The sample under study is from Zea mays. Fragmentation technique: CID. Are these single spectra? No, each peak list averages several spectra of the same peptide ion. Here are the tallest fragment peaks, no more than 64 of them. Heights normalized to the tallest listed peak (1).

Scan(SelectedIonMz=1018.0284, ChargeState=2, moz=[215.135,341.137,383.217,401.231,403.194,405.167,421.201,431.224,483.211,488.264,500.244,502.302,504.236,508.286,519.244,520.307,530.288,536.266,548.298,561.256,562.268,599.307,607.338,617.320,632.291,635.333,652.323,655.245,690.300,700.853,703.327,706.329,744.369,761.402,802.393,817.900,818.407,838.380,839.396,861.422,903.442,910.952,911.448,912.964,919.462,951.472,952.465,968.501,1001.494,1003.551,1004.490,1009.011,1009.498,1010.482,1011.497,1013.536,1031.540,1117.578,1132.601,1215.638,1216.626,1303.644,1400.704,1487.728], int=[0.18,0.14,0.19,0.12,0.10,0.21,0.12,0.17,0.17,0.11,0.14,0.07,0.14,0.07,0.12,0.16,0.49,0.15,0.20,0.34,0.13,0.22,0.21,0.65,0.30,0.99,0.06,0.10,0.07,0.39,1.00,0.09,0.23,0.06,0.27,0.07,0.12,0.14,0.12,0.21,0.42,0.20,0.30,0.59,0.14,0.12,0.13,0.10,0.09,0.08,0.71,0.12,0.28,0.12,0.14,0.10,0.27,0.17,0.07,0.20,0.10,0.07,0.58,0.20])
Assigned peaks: b2 at 215.135, b4-18 at 383.217, b4 at 401.231, y3 at 405.167, internal-VSFS at 421.201, y4 at 504.236, a5 at 520.307, b5-18 at 530.288, b5 at 548.298, y5 at 561.256, y5 iso1 at 562.268, internal-PWITT at 599.307, a6 at 607.338, b6-18 at 617.320, y6 at 632.291, b6 at 635.333, y12^2 at 652.323, y13^2 at 700.853, y7 at 703.327, y14^2 at 744.369, y8 at 802.393, y15^2 at 817.900, y15^2 iso1 at 818.407, y16^2 at 861.422, y9 at 903.442, y17^2 at 910.952, y17^2 iso1 at 911.448, a9 at 1003.551, y10 at 1004.490, precursor-18^2 at 1009.011, precursor-17^2 at 1009.498, b9-18 at 1013.536, b9 at 1031.540, y11 at 1117.578, b10 at 1132.601, b11-18 at 1215.638, b11-18 iso1 at 1216.626, y12 at 1303.644, y13 at 1400.704, y14 at 1487.728
Best hit: TLVSFSPWITTVAAGVDDR - very high, 99%
Chemical formula: C92H143N23O29
Theoretical neutral mass: 2034.0422 Da